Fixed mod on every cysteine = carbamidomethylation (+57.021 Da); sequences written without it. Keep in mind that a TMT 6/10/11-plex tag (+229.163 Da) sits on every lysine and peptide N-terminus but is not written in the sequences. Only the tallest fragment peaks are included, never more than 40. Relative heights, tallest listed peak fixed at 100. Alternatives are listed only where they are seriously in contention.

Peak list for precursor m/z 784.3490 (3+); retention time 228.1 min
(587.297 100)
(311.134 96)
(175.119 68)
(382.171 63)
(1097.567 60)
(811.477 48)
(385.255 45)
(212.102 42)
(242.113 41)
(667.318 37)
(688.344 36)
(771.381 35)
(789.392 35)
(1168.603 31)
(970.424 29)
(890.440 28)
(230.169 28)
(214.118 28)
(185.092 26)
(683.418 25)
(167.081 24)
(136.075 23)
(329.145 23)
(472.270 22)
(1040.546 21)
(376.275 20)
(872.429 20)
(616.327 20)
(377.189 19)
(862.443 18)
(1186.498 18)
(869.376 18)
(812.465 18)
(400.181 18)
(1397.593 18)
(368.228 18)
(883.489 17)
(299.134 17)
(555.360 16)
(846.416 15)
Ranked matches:
  GGAGDTTTPNSETSDFFM[+15.9949]DR | good
Modifications: oxidation on M18
Molecular formula: C94[13C]4H148N25[15N]O39S
Calculated mass: 2350.0222 Da
Precursor error: +1.3 ppm
Intensity explained: 42%
Bond coverage: 6 of 19
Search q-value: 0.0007
Protein match: Dynein axonemal intermediate chain 4 (BOP5, Q5XPS1)
Residues: 101-120
Precursor neutral mass: 2350.025 Da
Order taken from the database: G1-G4, P9-D19
Identified fragments: 175.119 is y1 | 230.169 is tag ion | 299.134 is int PNS | 400.181 is int TPNS | 472.270 is b4 | 587.297 is b5 | 667.318 is y5-CH4SO | 688.344 is b6 | 771.381 is b7-H2O | 789.392 is b7 | 862.443 is a8 | 869.376 is y7-CH4SO | 872.429 is b8-H2O | 890.440 is b8 | 970.424 is y8-CH4SO | 1186.498 is y10-CH4SO | 1397.593 is y12-CH4SO

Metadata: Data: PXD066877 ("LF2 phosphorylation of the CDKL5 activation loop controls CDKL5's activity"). Source species: Chlamydomonas reinhardtii. Recorded for this sample: method: TMT 6-plex, Q Exactive Plus. Protease for the digest: trypsin. How were the ions fragmented? By HCD.